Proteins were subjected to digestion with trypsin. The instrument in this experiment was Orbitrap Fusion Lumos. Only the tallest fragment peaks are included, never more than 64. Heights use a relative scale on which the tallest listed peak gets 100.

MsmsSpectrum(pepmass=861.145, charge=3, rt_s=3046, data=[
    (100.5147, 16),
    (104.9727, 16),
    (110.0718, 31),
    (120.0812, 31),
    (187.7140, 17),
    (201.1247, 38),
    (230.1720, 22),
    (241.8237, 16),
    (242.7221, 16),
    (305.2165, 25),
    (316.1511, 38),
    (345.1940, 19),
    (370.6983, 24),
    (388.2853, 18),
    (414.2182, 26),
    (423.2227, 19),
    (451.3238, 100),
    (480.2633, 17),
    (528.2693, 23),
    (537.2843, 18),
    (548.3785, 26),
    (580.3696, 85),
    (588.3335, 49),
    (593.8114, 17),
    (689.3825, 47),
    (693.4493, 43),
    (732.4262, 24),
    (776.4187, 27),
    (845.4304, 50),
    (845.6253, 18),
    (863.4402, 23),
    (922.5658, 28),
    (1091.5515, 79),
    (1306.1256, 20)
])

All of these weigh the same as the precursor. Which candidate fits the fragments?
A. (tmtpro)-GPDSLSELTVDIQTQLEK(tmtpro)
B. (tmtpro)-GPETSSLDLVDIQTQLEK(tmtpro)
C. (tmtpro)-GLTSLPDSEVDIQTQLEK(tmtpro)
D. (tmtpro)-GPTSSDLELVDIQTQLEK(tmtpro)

B
The matched b and y ions number 4 for A, 9 for B, 4 for C and 5 for D.

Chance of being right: 0.90
Assignments:
y(1) 451.3238
y(2) 580.3696
y(3) 693.4493
y(5) 922.5658
b(3) 588.3335
b(4) 689.3825
b(5) 776.4187
b(6) 863.4402
b(8) 1091.5515
b(6)-H2O 845.4304
int(SL) 201.1247
int(SLD) 316.1511
intact tag 305.2165